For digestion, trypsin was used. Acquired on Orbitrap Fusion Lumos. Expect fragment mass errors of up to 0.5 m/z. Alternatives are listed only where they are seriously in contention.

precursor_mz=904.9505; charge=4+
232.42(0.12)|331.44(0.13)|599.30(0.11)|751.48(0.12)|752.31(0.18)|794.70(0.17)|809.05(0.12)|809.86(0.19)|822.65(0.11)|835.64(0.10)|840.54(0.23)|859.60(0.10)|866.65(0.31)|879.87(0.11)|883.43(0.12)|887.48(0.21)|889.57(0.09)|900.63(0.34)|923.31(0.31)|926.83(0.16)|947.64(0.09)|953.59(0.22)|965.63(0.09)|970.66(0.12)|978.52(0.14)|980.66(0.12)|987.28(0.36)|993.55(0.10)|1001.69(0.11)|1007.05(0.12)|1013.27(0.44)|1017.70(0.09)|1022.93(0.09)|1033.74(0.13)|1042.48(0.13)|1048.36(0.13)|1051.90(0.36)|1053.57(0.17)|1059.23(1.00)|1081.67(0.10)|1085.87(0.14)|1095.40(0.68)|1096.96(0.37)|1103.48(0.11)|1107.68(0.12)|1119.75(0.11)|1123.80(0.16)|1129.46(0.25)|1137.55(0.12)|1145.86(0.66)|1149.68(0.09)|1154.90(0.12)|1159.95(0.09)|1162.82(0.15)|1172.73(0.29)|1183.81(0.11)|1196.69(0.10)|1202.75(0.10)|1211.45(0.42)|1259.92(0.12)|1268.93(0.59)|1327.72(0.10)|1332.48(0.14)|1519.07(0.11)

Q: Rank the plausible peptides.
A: AC[Carbamidomethyl]VIHGSDLKDMTSEQLDDILRFHTEIVFAR (very strong)

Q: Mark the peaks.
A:
751.48 y12++
809.05 y13++
835.64 y7
866.65 y14++
900.63 parent-H2O++++
923.31 y15++
926.83 y23+++
953.59 b9
987.28 y16++
1013.27 y26+++
1051.90 y17++
1053.57 a10
1081.67 b10
1095.40 y18++
1119.75 y9
1129.46 y29+++
1145.86 y19++
1196.69 b11
1211.45 y20++
1268.93 y21++
1327.72 b12
1332.48 y22++
1519.07 y26++

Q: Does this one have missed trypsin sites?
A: Total missed: 2 (after K10 and R22).